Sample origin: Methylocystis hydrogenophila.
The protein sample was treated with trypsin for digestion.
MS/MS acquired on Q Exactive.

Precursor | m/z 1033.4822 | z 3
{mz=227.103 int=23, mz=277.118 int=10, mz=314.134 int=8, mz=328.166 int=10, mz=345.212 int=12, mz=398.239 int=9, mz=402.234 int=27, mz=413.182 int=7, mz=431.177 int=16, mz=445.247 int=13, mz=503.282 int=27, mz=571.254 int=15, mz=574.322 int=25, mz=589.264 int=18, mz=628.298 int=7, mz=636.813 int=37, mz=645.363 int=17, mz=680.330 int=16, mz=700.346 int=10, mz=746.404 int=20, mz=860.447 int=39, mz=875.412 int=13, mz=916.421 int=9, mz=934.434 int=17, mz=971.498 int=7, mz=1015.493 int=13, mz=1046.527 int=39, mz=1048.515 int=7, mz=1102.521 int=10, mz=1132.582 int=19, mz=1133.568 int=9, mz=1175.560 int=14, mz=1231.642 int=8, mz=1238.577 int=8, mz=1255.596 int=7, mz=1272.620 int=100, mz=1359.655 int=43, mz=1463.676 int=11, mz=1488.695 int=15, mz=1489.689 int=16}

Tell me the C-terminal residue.
Lysine, K.

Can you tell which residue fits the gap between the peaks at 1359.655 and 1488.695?
It works out to 129.040, which fits glutamate (E) (residue mass 129.043).

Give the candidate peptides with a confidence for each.
* LTMGGEPTFVSIDDFESPEWNTAATGPTK, probability 99%

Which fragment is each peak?
1272.620 y12
1359.655 y13
860.447 y9
1046.527 y10
636.813 y12++
402.234 y4
503.282 y5
574.322 y6
227.103 internal EP
746.404 y8
589.264 b6
934.434 b9
645.363 y7
680.330 y13++
1489.689 y14 isotope
431.177 internal SIDD
571.254 b6-H2O
1488.695 y14
1175.560 y11
445.247 internal PTFV
1015.493 b10-H2O
345.212 y3
1463.676 b14
1102.521 b11-H2O
277.118 internal FE
328.166 b3-H2O
916.421 b9-H2O
314.134 internal ESP
628.298 y12-NH3++
1255.596 y23++
413.182 internal PEW

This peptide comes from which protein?
Transglutaminase family protein (F7D13_13615, A0ABX6EJQ6, Methylocystis rosea), residues 327 to 355 (shared; other genes: 1).

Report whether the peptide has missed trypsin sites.
No missed cleavages.